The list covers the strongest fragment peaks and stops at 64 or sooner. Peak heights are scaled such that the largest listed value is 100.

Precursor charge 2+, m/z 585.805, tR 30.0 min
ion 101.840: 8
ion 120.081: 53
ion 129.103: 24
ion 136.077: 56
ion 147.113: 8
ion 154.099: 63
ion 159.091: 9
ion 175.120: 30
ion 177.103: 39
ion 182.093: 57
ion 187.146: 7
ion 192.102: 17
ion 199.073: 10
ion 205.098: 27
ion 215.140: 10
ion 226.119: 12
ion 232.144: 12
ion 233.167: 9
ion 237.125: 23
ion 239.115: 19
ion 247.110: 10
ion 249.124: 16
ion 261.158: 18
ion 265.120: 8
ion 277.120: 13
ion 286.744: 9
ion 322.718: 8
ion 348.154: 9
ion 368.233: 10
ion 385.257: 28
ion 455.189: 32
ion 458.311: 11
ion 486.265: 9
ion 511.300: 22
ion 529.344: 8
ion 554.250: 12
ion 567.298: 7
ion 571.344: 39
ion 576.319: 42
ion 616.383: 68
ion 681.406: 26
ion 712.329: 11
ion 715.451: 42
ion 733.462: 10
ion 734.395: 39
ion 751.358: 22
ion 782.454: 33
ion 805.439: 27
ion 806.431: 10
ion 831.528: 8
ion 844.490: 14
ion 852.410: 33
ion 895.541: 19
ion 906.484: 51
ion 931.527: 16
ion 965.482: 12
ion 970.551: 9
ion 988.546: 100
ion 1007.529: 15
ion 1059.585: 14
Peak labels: 136.08 Y immonium; 159.09 W immonium; 175.12 y1; 237.13 a2; 247.11 b2-H2O; 265.12 b2; 348.15 b3-H2O; 368.23 y3-NH3; 385.26 y3; 571.34 y4; 734.40 y5; 805.44 y6; 906.48 y7; 1007.53 y8
Top hit: YTTAYWPLR, probability 99%
Modifications: none; Theoretical neutral mass: 1169.5869 Da; Measured neutral mass: 1169.595 Da; Order not shown by the fragments: P7-L8

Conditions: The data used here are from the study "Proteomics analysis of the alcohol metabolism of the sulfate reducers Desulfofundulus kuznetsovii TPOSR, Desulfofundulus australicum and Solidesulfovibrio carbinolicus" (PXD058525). Recorded for this sample: material: cells; genotype: wild type; treatment: electron donor: ethanol; dose: 20 mM; medium: sulfate basal medium with cobalt and vitamin B12; time: mid-exponential phase. The protease used was trypsin. Instrument and fragmentation method: Orbitrap Exploris 480, HCD.